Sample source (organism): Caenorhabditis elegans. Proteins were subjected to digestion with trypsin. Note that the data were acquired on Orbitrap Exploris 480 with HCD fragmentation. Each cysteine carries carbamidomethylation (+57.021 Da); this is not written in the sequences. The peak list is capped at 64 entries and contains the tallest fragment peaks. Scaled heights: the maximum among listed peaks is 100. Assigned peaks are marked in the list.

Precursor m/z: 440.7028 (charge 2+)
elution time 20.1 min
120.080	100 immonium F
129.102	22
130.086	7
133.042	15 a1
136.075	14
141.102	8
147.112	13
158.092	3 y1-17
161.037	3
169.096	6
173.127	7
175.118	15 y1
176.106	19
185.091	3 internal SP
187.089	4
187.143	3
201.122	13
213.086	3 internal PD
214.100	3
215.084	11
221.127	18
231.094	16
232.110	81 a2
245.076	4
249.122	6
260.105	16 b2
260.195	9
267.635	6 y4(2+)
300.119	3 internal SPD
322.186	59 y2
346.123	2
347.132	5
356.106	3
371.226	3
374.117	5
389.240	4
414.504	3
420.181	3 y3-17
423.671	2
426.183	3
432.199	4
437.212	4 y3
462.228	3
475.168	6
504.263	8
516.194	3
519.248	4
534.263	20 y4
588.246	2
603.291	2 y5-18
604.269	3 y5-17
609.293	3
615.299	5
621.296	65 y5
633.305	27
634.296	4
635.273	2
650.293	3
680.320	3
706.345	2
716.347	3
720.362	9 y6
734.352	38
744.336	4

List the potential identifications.
CVSPDFR - very strong

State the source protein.
Wings apart-like protein homolog 1 (wapl-1, H2L0H5), residues 265 to 271.

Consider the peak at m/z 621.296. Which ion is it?
The annotation at m/z 621.296 is y5, which stands for the last 5 residues (SPDFR), charge 1+.